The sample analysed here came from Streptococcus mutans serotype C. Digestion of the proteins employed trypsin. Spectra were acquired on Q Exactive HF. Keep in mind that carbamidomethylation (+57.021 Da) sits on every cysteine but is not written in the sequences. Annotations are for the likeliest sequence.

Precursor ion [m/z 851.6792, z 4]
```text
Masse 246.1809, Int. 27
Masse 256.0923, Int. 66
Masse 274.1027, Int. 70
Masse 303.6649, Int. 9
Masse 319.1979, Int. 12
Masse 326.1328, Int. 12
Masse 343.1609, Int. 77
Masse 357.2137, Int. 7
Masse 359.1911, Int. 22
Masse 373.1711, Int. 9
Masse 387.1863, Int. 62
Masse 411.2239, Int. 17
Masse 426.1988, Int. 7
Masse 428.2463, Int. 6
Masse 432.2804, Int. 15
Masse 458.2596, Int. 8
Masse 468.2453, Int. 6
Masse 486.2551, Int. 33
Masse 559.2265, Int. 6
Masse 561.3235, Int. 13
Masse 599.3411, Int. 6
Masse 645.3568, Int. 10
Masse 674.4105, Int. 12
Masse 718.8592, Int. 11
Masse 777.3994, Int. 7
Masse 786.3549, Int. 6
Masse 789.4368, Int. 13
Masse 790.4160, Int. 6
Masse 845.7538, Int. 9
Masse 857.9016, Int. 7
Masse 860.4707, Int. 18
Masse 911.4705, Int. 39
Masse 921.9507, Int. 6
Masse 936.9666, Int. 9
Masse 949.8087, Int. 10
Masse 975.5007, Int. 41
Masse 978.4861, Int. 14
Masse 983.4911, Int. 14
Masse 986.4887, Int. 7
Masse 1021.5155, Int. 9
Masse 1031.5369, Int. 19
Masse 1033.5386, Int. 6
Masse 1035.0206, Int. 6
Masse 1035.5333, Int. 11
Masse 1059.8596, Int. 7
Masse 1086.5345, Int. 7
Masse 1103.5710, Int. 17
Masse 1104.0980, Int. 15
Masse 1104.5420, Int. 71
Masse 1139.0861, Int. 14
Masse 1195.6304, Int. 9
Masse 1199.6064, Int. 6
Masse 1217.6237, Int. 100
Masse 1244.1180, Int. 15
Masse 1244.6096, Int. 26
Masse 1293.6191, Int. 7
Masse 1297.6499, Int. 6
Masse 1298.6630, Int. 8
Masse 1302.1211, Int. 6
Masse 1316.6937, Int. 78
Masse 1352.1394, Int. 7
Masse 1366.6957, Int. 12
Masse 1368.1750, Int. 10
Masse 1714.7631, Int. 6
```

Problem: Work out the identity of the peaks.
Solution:
  246.18 y2
  645.36 y6
  718.86 y13 2+
  857.90 y15 2+
  921.95 y16 2+
  978.49 y17 2+
  1103.57 y19 2+
  1139.09 y20 2+
  1195.63 y21 2+
  1366.70 y24 2+
  911.47 y24 3+
  949.81 y25 3+
  983.49 y26 3+
  343.16 b3
  1086.53 b29 3+
  357.21 y3-H2O
  326.13 b3-NH3
  975.50 b17-H2O 2+

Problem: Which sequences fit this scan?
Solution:
* INDLTDPNMLAHLLKYDSTQGRFDGNVEVK (confidence 99%)